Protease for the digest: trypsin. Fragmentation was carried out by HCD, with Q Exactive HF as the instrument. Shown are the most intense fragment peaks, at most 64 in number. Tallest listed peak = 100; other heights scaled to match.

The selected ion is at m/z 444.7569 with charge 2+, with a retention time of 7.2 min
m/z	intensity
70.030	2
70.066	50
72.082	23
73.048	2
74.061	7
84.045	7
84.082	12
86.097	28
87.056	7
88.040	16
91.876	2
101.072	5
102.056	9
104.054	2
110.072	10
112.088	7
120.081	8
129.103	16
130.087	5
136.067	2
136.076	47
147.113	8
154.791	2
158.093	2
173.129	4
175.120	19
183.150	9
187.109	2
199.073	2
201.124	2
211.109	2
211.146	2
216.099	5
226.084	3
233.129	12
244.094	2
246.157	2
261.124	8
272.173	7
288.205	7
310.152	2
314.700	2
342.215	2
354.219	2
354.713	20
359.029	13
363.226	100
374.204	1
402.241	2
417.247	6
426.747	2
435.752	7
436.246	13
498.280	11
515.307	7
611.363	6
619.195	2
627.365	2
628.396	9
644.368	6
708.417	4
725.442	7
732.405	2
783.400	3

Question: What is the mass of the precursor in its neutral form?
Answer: 887.499 Da. Working: subtract the proton mass 1.00728 from the m/z, then multiply by 2.

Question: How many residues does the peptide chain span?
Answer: 7 amino acid residues.

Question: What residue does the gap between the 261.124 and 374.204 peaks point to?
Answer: The interval measures 113.080 and matches leucine or isoleucine (L/I), residue mass 113.084.

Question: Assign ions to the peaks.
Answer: 175.120 = y1 +R, 272.173 = y2 +P, 515.307 = y4 +SR, 628.396 = y5 +I, 314.700 = y5²⁺, 725.442 = y6 +P, 363.226 = y6²⁺, 261.124 = b2 +YP, 374.204 = b3 +I, 158.093 = y1-NH3, 498.280 = y4-NH3, 611.363 = y5-NH3, 708.417 = y6-NH3, 354.219 = y6-H2O²⁺, 354.713 = y6-NH3²⁺, 233.129 = a2, 435.752 = precursor-H2O²⁺, 436.246 = precursor-NH3²⁺, 173.129 = IS-CO internal, 183.150 = PI-CO internal, 201.124 = IS internal, 211.146 = PI internal, 70.066 = Imm-P, 86.097 = Imm-L/I, 112.088 = Imm-R-NH3, 136.076 = Imm-Y

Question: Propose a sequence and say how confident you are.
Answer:
1. YPISRPR - 98%